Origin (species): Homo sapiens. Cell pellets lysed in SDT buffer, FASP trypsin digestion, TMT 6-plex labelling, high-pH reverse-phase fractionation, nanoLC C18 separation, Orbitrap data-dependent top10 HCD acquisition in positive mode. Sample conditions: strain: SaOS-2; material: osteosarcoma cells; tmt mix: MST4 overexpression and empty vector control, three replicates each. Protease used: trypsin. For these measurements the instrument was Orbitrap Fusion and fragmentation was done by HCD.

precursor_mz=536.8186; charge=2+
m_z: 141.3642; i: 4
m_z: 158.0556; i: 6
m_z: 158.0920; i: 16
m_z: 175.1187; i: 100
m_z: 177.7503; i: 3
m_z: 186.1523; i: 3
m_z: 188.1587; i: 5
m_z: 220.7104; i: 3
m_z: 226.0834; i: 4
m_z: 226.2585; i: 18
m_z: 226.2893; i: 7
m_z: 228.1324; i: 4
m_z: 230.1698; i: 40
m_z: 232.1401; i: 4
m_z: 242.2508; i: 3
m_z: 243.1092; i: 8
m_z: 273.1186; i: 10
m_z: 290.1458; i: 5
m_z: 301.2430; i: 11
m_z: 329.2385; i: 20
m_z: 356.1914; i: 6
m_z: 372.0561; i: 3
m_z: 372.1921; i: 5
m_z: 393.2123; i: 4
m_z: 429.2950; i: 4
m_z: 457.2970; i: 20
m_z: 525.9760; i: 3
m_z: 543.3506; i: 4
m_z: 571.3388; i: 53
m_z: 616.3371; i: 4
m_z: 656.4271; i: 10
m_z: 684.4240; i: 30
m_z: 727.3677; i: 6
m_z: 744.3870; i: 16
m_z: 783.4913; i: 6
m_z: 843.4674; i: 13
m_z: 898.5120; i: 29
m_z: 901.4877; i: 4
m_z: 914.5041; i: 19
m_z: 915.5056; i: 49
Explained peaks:
y1	175.1187
y2	290.1458
y5	616.3371
b1	329.2385
b2	457.2970
b3	571.3388
b4	684.4240
b5	783.4913
b6	898.5120
y1-NH3	158.0920
y2-NH3	273.1186
y6-NH3	727.3677
a1	301.2430
a4	656.4271
NL internal	228.1324
QN internal	243.1092
QNL internal	356.1914
intact tag	230.1698
Suggested sequence: (+229.16)-VQNLVDR
Probability: 99%
PTMs: a TMT 6/10/11-plex tag on the N-terminus
Monoisotopic mass: 1071.6239 Da
Mass error: -1.2 ppm
Share of listed intensity explained: 67%
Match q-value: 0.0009